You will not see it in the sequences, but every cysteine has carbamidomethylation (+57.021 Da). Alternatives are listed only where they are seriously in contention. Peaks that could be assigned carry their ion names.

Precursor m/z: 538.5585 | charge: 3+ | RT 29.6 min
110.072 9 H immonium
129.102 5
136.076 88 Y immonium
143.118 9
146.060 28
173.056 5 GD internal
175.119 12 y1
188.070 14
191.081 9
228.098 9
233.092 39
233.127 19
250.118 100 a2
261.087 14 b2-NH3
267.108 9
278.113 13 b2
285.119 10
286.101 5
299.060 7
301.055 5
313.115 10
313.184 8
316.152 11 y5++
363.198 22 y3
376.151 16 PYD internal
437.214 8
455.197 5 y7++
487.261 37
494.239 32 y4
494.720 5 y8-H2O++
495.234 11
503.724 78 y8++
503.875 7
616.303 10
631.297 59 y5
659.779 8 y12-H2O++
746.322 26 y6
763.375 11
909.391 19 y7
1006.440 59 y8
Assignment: NYGDGTPYDHMTSR
Confidence: 99%
Modifications: none; Chemical formula: C67H96N20O25S; Precursor error: -2.4 ppm; Bonds covered: 8 of 13; Protein: Transcription factor 4 (TCF4, P15884); Organism: Homo sapiens; Measured neutral mass: 1612.654 Da; Order not shown by the fragments: N1-Y2, G3-T6, T12-S13

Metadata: This one is from Homo sapiens. Digestion protease: trypsin. Acquired with HCD fragmentation.